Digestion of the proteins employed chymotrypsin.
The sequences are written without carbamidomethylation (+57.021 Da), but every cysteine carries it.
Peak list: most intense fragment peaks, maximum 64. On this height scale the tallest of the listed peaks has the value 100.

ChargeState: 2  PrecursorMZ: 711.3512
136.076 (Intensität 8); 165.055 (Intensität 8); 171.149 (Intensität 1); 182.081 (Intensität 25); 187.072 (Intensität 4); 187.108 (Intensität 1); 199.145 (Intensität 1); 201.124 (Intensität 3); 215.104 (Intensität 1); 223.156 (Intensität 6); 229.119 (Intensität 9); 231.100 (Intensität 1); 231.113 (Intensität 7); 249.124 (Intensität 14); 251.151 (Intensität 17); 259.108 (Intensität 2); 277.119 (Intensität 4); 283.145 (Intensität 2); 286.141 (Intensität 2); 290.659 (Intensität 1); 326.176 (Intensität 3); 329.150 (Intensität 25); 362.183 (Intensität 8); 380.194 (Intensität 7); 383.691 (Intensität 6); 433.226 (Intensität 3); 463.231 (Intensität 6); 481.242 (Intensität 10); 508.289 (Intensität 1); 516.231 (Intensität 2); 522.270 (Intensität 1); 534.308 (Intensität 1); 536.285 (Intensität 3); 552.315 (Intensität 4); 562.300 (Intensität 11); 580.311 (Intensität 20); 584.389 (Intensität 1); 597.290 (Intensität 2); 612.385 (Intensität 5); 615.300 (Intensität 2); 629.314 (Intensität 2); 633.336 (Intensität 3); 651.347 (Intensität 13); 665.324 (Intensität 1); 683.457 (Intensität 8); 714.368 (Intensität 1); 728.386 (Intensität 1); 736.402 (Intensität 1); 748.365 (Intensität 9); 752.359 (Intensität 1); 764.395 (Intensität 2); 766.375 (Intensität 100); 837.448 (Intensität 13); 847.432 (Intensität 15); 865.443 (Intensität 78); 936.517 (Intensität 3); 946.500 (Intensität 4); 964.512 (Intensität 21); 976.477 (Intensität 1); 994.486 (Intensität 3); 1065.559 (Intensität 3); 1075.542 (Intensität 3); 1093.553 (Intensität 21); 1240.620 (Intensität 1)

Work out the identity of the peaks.
y1	182.081
y2	329.150
b2	251.151
b3	380.194
b4	481.242
b5	580.311
b6	651.347
b6 2+	326.176
b7	766.375
b7 2+	383.691
b8	865.443
b8 2+	433.226
b9	964.512
b10	1093.553
b11	1240.620
b3-H2O	362.183
b4-H2O	463.231
b5-H2O	562.300
b6-H2O	633.336
b7-H2O	748.365
b8-H2O	847.432
b9-H2O	946.500
b10-H2O	1075.542
a2	223.156
a5	552.315
a8	837.448
a9	936.517
a10	1065.559
VV-CO internal	171.149
AD internal	187.072
DV-CO internal	187.108
VV internal	199.145
TV internal	201.124
DV internal	215.104
VE internal	229.119
EF-CO internal	249.124
EF-H2O internal	259.108
EF internal	277.119
VAD internal	286.141
Imm-Y	136.076

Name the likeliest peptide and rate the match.
HLETVADVVEFY
Est. probability: 99%